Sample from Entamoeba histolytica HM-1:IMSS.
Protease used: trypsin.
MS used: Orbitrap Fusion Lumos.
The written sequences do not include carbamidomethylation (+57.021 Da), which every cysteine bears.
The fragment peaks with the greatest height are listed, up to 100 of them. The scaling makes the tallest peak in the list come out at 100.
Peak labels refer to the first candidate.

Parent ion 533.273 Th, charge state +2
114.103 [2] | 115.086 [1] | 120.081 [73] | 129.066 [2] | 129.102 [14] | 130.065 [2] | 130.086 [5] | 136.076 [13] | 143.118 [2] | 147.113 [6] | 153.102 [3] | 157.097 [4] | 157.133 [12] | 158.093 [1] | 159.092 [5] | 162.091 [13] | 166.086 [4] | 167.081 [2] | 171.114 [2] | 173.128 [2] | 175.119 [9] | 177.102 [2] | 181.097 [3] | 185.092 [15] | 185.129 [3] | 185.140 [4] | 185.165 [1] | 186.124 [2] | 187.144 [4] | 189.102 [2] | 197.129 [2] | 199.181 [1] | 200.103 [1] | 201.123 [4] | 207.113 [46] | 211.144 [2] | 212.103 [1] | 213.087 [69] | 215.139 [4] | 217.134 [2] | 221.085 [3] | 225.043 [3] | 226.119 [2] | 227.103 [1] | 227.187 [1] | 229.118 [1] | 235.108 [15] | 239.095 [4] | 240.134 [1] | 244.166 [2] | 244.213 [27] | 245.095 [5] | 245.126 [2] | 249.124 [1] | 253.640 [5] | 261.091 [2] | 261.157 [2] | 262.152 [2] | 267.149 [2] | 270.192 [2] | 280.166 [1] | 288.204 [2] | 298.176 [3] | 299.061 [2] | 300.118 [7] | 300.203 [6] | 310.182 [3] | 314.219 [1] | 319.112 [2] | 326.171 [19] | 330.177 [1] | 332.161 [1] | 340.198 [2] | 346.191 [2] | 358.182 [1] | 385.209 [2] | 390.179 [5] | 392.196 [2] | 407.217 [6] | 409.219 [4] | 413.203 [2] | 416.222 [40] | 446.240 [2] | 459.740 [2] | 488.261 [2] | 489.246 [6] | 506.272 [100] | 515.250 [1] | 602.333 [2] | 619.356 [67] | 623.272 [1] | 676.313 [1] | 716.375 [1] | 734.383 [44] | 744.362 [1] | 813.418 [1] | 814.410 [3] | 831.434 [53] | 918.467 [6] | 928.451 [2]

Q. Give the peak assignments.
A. 175.12 y(1) +R | 262.15 y(2) +S | 409.22 y(3) +F | 506.27 y(4) +P | 253.64 y(4)^2+ | 619.36 y(5) +L | 310.18 y(5)^2+ | 734.38 y(6) +D | 831.43 y(7) +P | 416.22 y(7)^2+ | 918.47 y(8) +S | 459.74 y(8)^2+ | 235.11 b(2) +FS | 332.16 b(3) +P | 158.09 y(1)-NH3 | 245.13 y(2)-NH3 | 392.20 y(3)-NH3 | 488.26 y(4)-H2O | 489.25 y(4)-NH3 | 602.33 y(5)-NH3 | 716.38 y(6)-H2O | 813.42 y(7)-H2O | 814.41 y(7)-NH3 | 407.22 y(7)-H2O^2+ | 207.11 a(2) | 157.10 int. SP-CO | 167.08 int. SP-H2O | 185.09 int. SP | 201.12 int. DL-CO | 211.14 int. LP | 213.09 int. PD | 229.12 int. DL | 300.12 int. SPD | 326.17 int. PDL | 413.20 int. SPDL | 120.08 Imm-F

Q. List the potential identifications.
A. FSPDLPFSR
Est. probability: 99%